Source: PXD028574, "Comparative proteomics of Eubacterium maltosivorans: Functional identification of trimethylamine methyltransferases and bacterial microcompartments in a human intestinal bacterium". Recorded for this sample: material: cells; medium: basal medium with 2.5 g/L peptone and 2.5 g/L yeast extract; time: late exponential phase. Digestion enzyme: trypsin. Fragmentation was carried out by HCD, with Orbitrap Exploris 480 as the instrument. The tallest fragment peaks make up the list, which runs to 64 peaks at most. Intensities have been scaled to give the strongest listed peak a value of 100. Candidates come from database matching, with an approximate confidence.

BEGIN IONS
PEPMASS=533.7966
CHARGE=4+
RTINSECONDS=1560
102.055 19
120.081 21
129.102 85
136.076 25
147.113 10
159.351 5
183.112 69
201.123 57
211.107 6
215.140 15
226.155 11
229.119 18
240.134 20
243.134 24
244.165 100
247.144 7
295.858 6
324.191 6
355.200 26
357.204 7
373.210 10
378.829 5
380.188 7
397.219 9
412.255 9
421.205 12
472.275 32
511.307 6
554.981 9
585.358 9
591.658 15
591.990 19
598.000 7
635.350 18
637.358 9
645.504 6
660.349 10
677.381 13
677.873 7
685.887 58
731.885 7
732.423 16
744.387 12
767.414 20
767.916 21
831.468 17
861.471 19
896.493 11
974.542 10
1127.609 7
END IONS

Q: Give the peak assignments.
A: {"y1": 147.113, "y2": 244.165, "y3": 373.210, "y4": 472.275, "y5": 585.358, "y6": 732.423, "y7": 861.471, "y8": 974.542, "y11++": 637.358, "y12++": 685.887, "y13++": 767.414, "y14++": 831.468, "y16+++": 635.350, "b2": 229.119, "y1-H2O": 129.102, "y2-H2O": 226.155, "y3-H2O": 355.200, "y12-NH3++": 677.381, "b2-H2O": 211.107, "b3-H2O": 324.191, "b6-H2O": 744.387, "a1": 102.055, "a2": 201.123, "int. LE-CO": 215.140, "int. LE": 243.134, "int. PNGK": 397.219, "int. EKY": 421.205, "immonium F": 120.081, "immonium Y": 136.076, "y13++ isotope": 767.916}

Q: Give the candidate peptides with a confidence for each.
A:
  EVLEKYPNGKIEFIVEPK - very high

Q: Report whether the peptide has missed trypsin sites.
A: 2 in total, after K5 and K10.